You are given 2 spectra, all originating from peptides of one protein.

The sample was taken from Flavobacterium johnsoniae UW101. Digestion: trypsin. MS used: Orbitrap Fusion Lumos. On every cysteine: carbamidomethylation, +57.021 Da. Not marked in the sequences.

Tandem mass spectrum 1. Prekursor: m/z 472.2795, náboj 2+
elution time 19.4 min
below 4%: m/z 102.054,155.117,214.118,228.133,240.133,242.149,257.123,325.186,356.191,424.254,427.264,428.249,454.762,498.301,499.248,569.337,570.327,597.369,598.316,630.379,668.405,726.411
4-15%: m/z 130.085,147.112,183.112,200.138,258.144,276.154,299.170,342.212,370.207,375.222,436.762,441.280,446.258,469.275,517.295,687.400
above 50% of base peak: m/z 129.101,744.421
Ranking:
1) AKGGIAAVEK, confident
Fragment ions: y1 = 147.112, y2 = 276.154, y3 = 375.222, y4 = 446.258, y5 = 517.295, y6 = 630.379, y7 = 687.400, y8 = 744.421, y9++ = 436.762, b2 = 200.138, b5 = 427.264, b6 = 498.301, b7 = 569.337, b8 = 668.405, y1-H2O = 129.101, y1-NH3 = 130.085, y2-H2O = 258.144, y4-H2O = 428.249, y8-H2O = 726.411, b2-NH3 = 183.112, b3-NH3 = 240.133, int GGI = 228.133, int GIA = 242.149, int GGIA = 299.170, immonium E = 102.054

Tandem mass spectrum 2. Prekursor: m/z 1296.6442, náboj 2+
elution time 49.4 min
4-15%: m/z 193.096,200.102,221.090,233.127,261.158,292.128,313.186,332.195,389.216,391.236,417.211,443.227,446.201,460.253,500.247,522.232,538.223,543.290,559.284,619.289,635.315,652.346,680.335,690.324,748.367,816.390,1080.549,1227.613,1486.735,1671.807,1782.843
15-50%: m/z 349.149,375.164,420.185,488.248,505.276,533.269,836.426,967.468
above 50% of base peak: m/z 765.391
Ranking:
1) GYQALFLQGGASTAFLMAPYNLMK, confident
Fragment ions: y3 = 391.236, y4 = 505.276, y6 = 765.391, y7 = 836.426, y8 = 967.468, y9 = 1080.549, y10 = 1227.613, y13 = 1486.735, y16 = 1671.807, b2 = 221.090, b3 = 349.149, b4 = 420.185, b5 = 533.269, b6 = 680.335, y4-NH3 = 488.248, y6-NH3 = 748.367, y17-NH3 = 1782.843, a2 = 193.096, a6 = 652.346, int QA = 200.102, int LF = 261.158, int YQ = 292.128, int QAL = 313.186, int ALF = 332.195, int PYN = 375.164, int FLQ = 389.216, int APYN = 446.201, int QALF = 460.253, int YNLM = 522.232, int PYNLM = 619.289

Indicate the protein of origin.
Phosphoserine aminotransferase (serC, A5FH28).

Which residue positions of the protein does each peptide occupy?
GYQALFLQGGASTAFLMAPYNLMK (66-89), AKGGIAAVEK (253-262).

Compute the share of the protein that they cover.
The protein has 356 residues and they cover 34 of them (10%).